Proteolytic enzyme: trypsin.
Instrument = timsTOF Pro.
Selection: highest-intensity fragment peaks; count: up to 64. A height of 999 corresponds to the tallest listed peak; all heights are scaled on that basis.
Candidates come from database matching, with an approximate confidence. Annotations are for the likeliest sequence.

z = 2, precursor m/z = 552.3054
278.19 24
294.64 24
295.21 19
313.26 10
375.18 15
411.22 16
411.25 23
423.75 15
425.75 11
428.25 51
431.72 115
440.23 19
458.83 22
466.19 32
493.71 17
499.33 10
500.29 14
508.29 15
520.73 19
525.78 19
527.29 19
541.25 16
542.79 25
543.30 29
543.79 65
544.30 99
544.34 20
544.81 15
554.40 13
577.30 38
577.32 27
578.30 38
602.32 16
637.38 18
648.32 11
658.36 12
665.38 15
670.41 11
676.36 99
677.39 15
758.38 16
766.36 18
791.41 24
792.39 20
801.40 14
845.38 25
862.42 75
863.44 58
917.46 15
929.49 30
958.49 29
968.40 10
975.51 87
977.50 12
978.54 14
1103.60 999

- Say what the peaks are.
  440.23 → y3
577.30 → y4
676.36 → y5
791.41 → y6
862.42 → y7
431.72 → y7(2+)
975.51 → y8
428.25 → b4
929.49 → b8
958.49 → y8-17
295.21 → b3-18
411.22 → b4-17
543.30 → prec-18(2+)
543.79 → prec-17(2+)
1103.60 → prec

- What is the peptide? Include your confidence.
  KLADVHQHR [99%]

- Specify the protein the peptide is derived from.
  Acyl-CoA dehydrogenase (CCNA_03184, A0A0H3CAZ0), residues 54 to 62.

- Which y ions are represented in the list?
  y3, y4, y5, y6, y7 and y8.